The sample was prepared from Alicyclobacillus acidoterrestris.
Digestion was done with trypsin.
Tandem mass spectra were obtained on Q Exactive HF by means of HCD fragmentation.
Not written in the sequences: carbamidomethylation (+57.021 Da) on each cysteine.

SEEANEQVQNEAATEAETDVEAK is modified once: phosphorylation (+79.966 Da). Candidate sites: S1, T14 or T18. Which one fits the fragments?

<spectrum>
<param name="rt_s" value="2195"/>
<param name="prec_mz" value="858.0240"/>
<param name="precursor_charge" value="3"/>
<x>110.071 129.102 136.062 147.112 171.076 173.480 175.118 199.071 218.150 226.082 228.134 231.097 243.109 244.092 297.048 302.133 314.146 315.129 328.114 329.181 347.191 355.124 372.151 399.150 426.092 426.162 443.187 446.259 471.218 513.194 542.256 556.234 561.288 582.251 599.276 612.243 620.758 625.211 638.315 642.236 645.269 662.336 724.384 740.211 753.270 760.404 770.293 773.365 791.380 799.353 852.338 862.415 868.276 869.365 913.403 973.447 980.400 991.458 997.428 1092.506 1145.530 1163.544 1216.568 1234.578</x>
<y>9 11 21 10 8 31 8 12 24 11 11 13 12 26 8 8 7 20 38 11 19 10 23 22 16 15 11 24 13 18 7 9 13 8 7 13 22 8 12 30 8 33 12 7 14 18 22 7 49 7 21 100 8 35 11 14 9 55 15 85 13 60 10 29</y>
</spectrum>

Ion evidence (y10 at 1092.506, y11 at 1163.544 and y12 at 1234.578) fits S1, not T14. S1 fits y8 at 862.415, y10 at 1092.506 and y11 at 1163.544; the alternative, T18, fails to. The modification is assigned to S1: S(+79.97)EEANEQVQNEAATEAETDVEAK.

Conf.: almost certain, 99%
Ion assignments:
y1	147.112
y2	218.150
y3	347.191
y4	446.259
y5	561.288
y6	662.336
y7	791.380
y8	862.415
y9	991.458
y10	1092.506
y11	1163.544
y12	1234.578
b2	297.048
b3	426.092
b6	740.211
b7	868.276
y1-H2O	129.102
y3-H2O	329.181
y7-H2O	773.365
y9-H2O	973.447
y11-H2O	1145.530
y12-H2O	1216.568
b2-H3PO4	199.071
b3-H3PO4	328.114
b4-H3PO4	399.150
b5-H3PO4	513.194
b6-H3PO4	642.236
b7-H3PO4	770.293
b8-H3PO4	869.365
b9-H3PO4	997.428
precursor-NH3^3	852.338
int NE-H2O	226.082
int QV	228.134
int TE	231.097
int QN	243.109
int NE	244.092
int ATE	302.133
int EAN	315.129
int NEQ	372.151
int ANEQ	443.187
int NEQV	471.218